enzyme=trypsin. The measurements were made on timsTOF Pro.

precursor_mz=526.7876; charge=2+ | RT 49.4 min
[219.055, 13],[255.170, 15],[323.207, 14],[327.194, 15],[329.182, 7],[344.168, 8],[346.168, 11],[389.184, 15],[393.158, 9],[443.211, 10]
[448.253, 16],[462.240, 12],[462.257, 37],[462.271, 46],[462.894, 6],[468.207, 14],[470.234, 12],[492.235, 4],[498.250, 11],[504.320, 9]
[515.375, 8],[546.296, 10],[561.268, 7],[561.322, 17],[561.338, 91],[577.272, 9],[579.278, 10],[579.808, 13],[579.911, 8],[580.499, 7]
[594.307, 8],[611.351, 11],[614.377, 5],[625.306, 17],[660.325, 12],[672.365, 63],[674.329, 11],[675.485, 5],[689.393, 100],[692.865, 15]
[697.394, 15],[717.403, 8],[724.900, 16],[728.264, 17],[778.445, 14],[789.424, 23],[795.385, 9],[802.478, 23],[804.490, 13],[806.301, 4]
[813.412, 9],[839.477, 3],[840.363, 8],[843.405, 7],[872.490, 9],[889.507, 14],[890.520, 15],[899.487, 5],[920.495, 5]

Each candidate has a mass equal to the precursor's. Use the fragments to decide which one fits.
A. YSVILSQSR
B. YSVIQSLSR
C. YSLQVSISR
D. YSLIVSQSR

C: YSLQVSISR. For the b and y ions, the match counts are 2 for A, 3 for B, 5 for C and 3 for D.

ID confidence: 99%
Interpreted peaks:
689.39,y6
561.34,y5
672.37,y6-NH3
462.27,y4
802.48,y7
889.51,y8
660.33,b6-H2O
872.49,y8-NH3
329.18,internal SLQ